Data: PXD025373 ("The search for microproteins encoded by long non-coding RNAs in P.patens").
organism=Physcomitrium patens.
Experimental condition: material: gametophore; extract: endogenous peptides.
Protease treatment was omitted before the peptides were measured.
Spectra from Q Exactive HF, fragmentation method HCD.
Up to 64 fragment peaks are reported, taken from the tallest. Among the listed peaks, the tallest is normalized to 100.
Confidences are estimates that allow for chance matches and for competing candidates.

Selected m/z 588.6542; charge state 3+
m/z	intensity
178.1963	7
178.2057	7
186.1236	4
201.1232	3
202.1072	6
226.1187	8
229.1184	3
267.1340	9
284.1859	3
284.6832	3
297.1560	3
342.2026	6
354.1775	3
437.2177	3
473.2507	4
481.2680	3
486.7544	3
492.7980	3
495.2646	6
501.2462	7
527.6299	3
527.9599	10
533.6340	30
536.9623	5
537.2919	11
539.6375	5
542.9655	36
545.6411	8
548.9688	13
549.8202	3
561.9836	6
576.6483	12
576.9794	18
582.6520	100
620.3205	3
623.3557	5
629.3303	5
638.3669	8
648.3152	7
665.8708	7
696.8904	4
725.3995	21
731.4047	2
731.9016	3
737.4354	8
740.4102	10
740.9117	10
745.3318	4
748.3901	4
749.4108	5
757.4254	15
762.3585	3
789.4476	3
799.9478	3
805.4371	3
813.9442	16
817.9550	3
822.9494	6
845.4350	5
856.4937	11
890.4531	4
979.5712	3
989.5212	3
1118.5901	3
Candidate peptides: {"EGKGFFNKVKKSFFT": 0.99}
Elemental formula: C85H126N20O21
Theoretical neutral mass: 1762.9406 Da
Intensity explained: 47%
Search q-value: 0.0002
Neutral mass: 1762.941 Da
Order not fixed by the main ion series: K11-F13
Identified fragments:
178.1963	7	n/a
178.2057	7	n/a
186.1236	4	int(GK)
201.1232	3	n/a
202.1072	6	n/a
226.1187	8	n/a
229.1184	3	n/a
267.1340	9	y2
284.1859	3	n/a
284.6832	3	n/a
297.1560	3	b3-H2O
342.2026	6	n/a
354.1775	3	b4-H2O
437.2177	3	n/a
473.2507	4	n/a
481.2680	3	n/a
486.7544	3	n/a
492.7980	3	y8++
495.2646	6	b9-H2O++
501.2462	7	b5-H2O
527.6299	3	n/a
527.9599	10	n/a
533.6340	30	n/a
536.9623	5	n/a
537.2919	11	n/a
539.6375	5	n/a
542.9655	36	n/a
545.6411	8	y14+++
548.9688	13	n/a
549.8202	3	y9++
561.9836	6	n/a
576.6483	12	n/a
576.9794	18	n/a
582.6520	100	prec-H2O+++
620.3205	3	n/a
623.3557	5	y10++
629.3303	5	y5
638.3669	8	n/a
648.3152	7	b6-H2O
665.8708	7	n/a
696.8904	4	y11++
725.3995	21	y12++
731.4047	2	n/a
731.9016	3	n/a
737.4354	8	n/a
740.4102	10	n/a
740.9117	10	n/a
745.3318	4	n/a
748.3901	4	n/a
749.4108	5	b13++
757.4254	15	y6
762.3585	3	b7-H2O
789.4476	3	y13++
799.9478	3	n/a
805.4371	3	n/a
813.9442	16	b14-H2O++
817.9550	3	y14++
822.9494	6	b14++
845.4350	5	n/a
856.4937	11	y7
890.4531	4	b8-H2O
979.5712	3	n/a
989.5212	3	b9-H2O
1118.5901	3	n/a